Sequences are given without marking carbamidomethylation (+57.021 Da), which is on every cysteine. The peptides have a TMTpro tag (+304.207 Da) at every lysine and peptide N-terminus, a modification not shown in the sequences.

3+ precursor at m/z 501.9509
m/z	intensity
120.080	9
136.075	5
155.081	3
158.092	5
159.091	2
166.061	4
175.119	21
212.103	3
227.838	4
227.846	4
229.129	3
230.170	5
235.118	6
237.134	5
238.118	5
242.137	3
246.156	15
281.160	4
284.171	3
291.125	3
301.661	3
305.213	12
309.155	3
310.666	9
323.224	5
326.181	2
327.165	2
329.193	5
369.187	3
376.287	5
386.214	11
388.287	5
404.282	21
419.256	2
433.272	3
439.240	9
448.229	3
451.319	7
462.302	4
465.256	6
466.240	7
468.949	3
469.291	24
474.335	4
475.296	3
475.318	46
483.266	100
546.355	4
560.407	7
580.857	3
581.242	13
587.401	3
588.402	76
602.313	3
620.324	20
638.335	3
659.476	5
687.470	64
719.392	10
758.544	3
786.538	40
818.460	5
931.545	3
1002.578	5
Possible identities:
1) VALVVHPGT[+79.9663]AR (0.99)
Mods: phosphorylation on T9 | Formula: C58[13C]7H112N17[15N]2O19P | Mass error: +0.9 ppm | Explained intensity: 81% | Bonds covered: 8 of 10 | Protein match: Syntaxin-4 (STX4, Q12846)
Peak assignments: y1 175.119 | y2 246.156 | y5 581.242 | y5^2 291.125 | b1 404.282 | b2 475.318 | b3 588.402 | b4 687.470 | b5 786.538 | b6^2 462.302 | y1-NH3 158.092 | y2-NH3 229.129 | y3-H3PO4 329.193 | y4-H3PO4 386.214 | y5-H3PO4 483.266 | y5-H3PO4^2 242.137 | y6-H3PO4 620.324 | y6-H3PO4^2 310.666 | y7-H3PO4 719.392 | y8-H3PO4 818.460 | y9-H3PO4 931.545 | y10-H3PO4 1002.578 | b9-H3PO4^2 580.857 | a1 376.287 | a3 560.407 | a4 659.476 | a5 758.544 | precursor-H3PO4^3 469.291 | internal PG 155.081 | internal HP 235.118 | internal VH 237.134 | whole tag 305.213

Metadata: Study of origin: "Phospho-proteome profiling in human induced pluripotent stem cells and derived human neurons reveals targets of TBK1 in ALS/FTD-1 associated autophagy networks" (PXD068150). Sample organism: Homo sapiens. Digestion enzyme: trypsin. Fragmentation technique: HCD.